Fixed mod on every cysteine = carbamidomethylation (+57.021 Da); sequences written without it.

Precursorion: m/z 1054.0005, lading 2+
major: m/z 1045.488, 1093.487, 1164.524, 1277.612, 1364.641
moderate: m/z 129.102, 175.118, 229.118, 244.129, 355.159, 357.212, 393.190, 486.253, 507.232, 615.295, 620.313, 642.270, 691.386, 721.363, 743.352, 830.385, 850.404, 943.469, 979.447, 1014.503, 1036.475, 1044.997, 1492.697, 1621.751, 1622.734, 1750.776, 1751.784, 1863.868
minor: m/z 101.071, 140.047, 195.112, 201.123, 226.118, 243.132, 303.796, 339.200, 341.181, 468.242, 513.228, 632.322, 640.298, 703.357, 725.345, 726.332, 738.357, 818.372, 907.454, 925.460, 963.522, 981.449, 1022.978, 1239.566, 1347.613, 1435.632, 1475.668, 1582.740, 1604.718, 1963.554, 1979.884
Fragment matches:
101.071	immonium Q
175.118	y1
201.123	int SL
226.118	b2-H2O
229.118	int DL
243.132	int LE
244.129	b2
339.200	b3-H2O
357.212	b3
393.190	y3
468.242	b4-H2O
486.253	b4
507.232	y4
615.295	b5
620.313	y5
703.357	y6-H2O
721.363	y6
725.345	b6-H2O
726.332	b6-NH3
743.352	b6
830.385	b7
850.404	y7
925.460	b8-H2O
943.469	b8
979.447	y8
1014.503	b9
1044.997	parent-H2O 2+
1045.488	parent-NH3 2+
1093.487	y9
1164.524	y10
1277.612	y11
1347.613	y12-NH3
1364.641	y12
1475.668	y13-NH3
1492.697	y13
1582.740	b14-H2O
1604.718	y14-NH3
1621.751	y14
1750.776	y15
1751.784	y15 isotope
1863.868	y16
Candidates:
  KDLEEQSLANEETINSMR (prob. 99%)
Modifications: none
Error: -1.6 ppm
Matched intensity: 78%
Backbone bonds with an ion: 15 of 17
Order not fixed by the main ion series: K1-D2, S16-M17

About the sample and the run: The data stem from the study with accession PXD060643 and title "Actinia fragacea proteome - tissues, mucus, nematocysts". Biological source: Actinia fragacea. Sample conditions: extract: SDT buffer protein extract, trypsin digest. Proteins were digested with trypsin. Mass spectrometer used: Q Exactive HF.